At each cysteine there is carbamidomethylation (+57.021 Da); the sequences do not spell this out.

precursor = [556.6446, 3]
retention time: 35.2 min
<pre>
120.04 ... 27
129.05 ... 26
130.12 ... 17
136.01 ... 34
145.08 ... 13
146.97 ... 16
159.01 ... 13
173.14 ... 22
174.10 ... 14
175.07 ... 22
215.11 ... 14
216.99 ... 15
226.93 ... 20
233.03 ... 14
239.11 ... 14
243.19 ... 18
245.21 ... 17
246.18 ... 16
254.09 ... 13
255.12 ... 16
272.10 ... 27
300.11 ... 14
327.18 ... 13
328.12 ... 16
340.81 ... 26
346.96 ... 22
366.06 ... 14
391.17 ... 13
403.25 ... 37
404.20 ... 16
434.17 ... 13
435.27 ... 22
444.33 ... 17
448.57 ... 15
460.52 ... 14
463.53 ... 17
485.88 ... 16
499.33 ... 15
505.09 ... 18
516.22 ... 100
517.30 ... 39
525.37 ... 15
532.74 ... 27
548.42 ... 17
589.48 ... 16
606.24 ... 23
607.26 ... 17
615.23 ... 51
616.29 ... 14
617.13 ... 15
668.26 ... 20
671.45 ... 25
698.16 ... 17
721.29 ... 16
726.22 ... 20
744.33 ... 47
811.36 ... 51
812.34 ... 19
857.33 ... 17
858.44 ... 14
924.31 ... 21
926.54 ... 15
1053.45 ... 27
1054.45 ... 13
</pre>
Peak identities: 175.07 (y1 +R), 272.10 (y2 +P), 403.25 (y3 +M), 516.22 (y4 +L), 615.23 (y5 +V), 744.33 (y6 +E), 857.33 (y7 +L), 485.88 (y8^2 +L), 434.17 (b4), 811.36 (b7 +YTL), 1053.45 (b9 +LE), 254.09 (y2-H2O), 255.12 (y2-NH3), 120.04 (F immonium), 136.01 (Y immonium), 517.30 (y4+i), 616.29 (y5+i), 812.34 (b7+i), 1054.45 (b9+i)
Best hit: KGTFYTLLEVLMPR (0.99)
PTMs: none; Monoisotopic mass: 1666.9116 Da; Mass error: +0.2 ppm; Intensity explained: 43%; Species: Drosophila melanogaster; Neutral mass: 1666.912 Da

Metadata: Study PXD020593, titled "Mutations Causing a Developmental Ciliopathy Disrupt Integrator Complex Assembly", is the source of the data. Species in the dataset: Drosophila melanogaster and Homo sapiens. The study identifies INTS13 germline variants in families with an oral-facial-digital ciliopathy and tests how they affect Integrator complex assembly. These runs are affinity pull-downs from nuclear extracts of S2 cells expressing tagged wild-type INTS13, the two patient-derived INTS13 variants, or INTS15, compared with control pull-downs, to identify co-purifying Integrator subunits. The enzyme used for digestion was trypsin. The measurements were made on Orbitrap Fusion. The fragment scans are low resolution (about ±0.5 m/z).